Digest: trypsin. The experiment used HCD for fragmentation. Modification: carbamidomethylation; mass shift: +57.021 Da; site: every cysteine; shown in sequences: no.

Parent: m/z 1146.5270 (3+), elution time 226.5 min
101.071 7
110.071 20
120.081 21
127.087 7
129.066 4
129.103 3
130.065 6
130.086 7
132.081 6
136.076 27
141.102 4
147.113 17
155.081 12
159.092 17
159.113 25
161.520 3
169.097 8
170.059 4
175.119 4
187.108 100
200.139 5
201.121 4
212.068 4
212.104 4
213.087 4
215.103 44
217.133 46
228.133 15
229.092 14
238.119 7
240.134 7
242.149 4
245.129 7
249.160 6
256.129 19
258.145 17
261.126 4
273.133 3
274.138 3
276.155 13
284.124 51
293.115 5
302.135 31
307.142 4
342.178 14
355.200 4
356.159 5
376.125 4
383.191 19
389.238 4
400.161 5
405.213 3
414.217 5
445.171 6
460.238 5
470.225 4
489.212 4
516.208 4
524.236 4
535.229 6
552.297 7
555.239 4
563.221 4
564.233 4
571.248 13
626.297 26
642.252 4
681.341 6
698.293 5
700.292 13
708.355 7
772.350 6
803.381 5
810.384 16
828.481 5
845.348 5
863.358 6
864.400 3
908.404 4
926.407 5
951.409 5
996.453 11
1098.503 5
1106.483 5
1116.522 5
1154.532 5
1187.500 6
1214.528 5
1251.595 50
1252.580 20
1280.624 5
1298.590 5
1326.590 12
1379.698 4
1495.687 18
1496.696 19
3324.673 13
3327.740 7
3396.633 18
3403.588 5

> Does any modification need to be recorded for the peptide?
Yes: oxidation on M12.

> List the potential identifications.
DVSVSYYHFDLM(+15.99)NNLQPFPGTWEEYLEK
Probability correct: 99%

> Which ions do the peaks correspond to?
- 147.113: y1
- 276.155: y2
- 389.238: y3
- 552.297: y4
- 681.341: y5
- 810.384: y6
- 996.453: y7
- 1154.532: y9
- 1251.595: y10
- 626.297: y10++
- 1495.687: y12
- 215.103: b2
- 302.135: b3
- 951.409: b8
- 1098.503: b9
- 1326.590: b11
- 129.103: y1-H2O
- 130.086: y1-NH3
- 258.145: y2-H2O
- 803.381: y13-H2O++
- 284.124: b3-H2O
- 383.191: b4-H2O
- 470.225: b5-H2O
- 187.108: a2
- 274.138: a3
- 127.087: int(PG-CO)
- 155.081: int(PG)
- 200.139: int(NL-CO)
- 217.133: int(PF-CO)
- 228.133: int(NL)
- 229.092: int(NN)
- 238.119: int(PGT-H2O)
- 242.149: int(LQ)
- 245.129: int(PF)
- 256.129: int(PGT)
- 261.126: int(LM(+15.99))
- 293.115: int(EY)
- 342.178: int(NNL)
- 376.125: int(M(+15.99)NN)
- 400.161: int(HFD)
- 445.171: int(WEE)
- 489.212: int(LM(+15.99)NN)
- 563.221: int(YHFD)
- 571.248: int(PGTWE)
- 700.292: int(PGTWEE)
- 101.071: Imm-Q
- 110.071: Imm-H
- 120.081: Imm-F
- 136.076: Imm-Y
- 159.092: Imm-W
- 1496.696: y12 M+1

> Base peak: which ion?
Ion: a2. m/z: 187.108. Corresponds to the first 2 residues (DV), charge 1+, minus CO.

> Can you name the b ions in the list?
b2, b3, b8, b9 and b11.

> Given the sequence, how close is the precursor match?
Theoretical m/z 1146.5272; mass error -0.2 ppm.

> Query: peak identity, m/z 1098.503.
That's b9 at m/z 1098.503, in other words the first 9 residues (DVSVSYYHF), charge 1+.